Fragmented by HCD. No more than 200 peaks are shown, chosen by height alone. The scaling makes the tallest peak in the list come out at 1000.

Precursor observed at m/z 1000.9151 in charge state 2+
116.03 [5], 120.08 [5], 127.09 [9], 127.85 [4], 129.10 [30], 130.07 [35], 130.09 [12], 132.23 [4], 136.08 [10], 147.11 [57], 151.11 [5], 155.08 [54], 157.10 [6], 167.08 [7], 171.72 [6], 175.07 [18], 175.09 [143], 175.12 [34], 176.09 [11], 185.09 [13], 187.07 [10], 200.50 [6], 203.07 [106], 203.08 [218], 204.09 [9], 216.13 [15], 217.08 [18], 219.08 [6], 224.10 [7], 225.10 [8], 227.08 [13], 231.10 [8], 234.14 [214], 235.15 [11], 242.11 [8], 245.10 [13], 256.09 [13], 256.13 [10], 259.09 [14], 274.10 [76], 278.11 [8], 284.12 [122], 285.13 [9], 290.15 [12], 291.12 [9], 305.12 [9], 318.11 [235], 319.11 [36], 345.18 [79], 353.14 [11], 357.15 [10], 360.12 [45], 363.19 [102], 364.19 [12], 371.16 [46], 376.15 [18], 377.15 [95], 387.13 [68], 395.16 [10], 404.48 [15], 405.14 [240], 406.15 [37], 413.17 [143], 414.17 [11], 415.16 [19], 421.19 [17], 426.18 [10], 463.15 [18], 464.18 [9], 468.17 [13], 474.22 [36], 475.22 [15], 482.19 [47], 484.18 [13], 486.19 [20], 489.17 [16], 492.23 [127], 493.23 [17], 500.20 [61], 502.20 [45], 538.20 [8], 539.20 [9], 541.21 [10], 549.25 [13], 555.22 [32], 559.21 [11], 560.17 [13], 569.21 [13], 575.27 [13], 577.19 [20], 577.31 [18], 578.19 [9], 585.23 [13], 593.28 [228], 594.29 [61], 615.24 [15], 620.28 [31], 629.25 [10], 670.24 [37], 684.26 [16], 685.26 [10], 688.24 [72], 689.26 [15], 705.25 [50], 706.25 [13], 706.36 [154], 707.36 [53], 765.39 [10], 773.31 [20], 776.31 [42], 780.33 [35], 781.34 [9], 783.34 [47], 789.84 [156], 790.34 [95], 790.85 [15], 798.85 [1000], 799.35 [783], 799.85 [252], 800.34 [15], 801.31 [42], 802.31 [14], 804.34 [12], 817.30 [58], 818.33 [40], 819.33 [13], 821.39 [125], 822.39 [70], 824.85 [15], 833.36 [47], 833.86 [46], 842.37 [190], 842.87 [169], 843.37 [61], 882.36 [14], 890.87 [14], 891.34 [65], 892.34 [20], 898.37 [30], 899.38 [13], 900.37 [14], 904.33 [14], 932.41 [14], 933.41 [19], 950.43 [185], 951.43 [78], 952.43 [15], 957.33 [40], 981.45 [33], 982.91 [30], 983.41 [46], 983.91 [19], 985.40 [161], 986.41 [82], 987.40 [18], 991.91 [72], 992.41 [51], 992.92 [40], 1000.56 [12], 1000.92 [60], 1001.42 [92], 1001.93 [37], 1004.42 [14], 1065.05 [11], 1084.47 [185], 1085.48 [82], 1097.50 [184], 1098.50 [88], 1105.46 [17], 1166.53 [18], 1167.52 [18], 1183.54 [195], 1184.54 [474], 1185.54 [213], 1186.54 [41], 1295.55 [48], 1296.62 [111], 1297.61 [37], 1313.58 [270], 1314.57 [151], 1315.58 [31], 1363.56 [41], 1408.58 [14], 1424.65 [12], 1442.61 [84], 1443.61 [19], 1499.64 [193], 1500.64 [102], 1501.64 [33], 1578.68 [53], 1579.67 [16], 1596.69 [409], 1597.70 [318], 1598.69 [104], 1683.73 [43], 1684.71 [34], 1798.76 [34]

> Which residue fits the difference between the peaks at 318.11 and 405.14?
Gap 87.03: serine (S), residue mass 87.03.

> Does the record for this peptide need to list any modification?
Nope.

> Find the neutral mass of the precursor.
1999.816 Da, i.e. (m/z − 1.00728) × 2.

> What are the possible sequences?
MADSPGEESFEDLTEESK
ID confidence: almost certain

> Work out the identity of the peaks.
- y1+, 147.11
- y2+, 234.14
- y3+, 363.19
- y4+, 492.23
- y5+, 593.28
- y6+, 706.36
- y7+, 821.39
- y8+, 950.43
- y9+, 1097.50
- y9++, 549.25
- y10+, 1184.54
- y11+, 1313.58
- y12+, 1442.61
- y13+, 1499.64
- y14+, 1596.69
- y14++, 798.85
- y15+, 1683.73
- y15++, 842.37
- y16+, 1798.76
- b2+, 203.08
- b3+, 318.11
- b4+, 405.14
- b5+, 502.20
- b8+, 817.30
- b9+, 904.33
- y1-H2O+, 129.10
- y1-NH3+, 130.09
- y2-H2O+, 216.13
- y3-H2O+, 345.18
- y4-H2O+, 474.22
- y5-H2O+, 575.27
- y8-H2O+, 932.41
- y8-NH3+, 933.41
- y10-H2O+, 1166.53
- y10-NH3+, 1167.52
- y11-H2O+, 1295.55
- y14-H2O+, 1578.68
- y14-H2O++, 789.84
- y15-H2O++, 833.36
- y16-H2O++, 890.87
- b4-H2O+, 387.13
- b5-H2O+, 484.18
- b6-H2O+, 541.21
- a2+, 175.09
- a4+, 377.15
- p-H2O++, 991.91
- p++, 1000.92
- internal-PG-CO, 127.09
- internal-PG, 155.08
- internal-SP-CO, 157.10
- internal-SP-H2O, 167.08
- internal-DS-CO, 175.07
- internal-SP, 185.09
- internal-AD, 187.07
- internal-DS, 203.07
- internal-ES, 217.08
- internal-SPG-H2O, 224.10
- internal-TE, 231.10
- internal-SPG, 242.11
- internal-ADS-H2O, 256.09
- internal-EE, 259.09
- internal-ADS, 274.10
- internal-PGE, 284.12
- internal-ADSP, 371.16
- internal-PGEE, 413.17
- internal-PGEES, 500.20
- imm. F, 120.08
- a2+ 13C, 176.09
- b2+ 13C, 204.09
- y2+ 13C, 235.15
- internal-PGE 13C, 285.13
- b3+ 13C, 319.11
- y3+ 13C, 364.19
- b4+ 13C, 406.15
- internal-PGEE 13C, 414.17
- y4-H2O+ 13C, 475.22
- y4+ 13C, 493.23
- y5+ 13C, 594.29
- y6+ 13C, 707.36
- y14-H2O++ 13C, 790.34
- y14-H2O++ 13C2, 790.85
- y14++ 13C, 799.35
- y14++ 13C2, 799.85
- y7+ 13C, 822.39
- y15-H2O++ 13C, 833.86
- y15++ 13C, 842.87
- y15++ 13C2, 843.37
- y8+ 13C, 951.43
- y8+ 13C2, 952.43
- p-H2O++ 13C, 992.41
- p-H2O++ 13C2, 992.92
- p++ 13C, 1001.42
- y9+ 13C, 1098.50
- y10+ 13C, 1185.54
- y10+ 13C2, 1186.54
- y11+ 13C, 1314.57
- y11+ 13C2, 1315.58
- y12+ 13C, 1443.61
- y13+ 13C, 1500.64
- y13+ 13C2, 1501.64
- y14-H2O+ 13C, 1579.67
- y14+ 13C, 1597.70
- y14+ 13C2, 1598.69

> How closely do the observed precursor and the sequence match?
The computed m/z is 1000.9175; the error is therefore -2.4 ppm.

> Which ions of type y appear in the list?
y1, y2, y3, y4, y5, y6, y7, y8, y9, y10, y11, y12, y13, y14, y15 and y16.

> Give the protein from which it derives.
Protein FAN (NSMAF, Q92636), residues 593 to 610.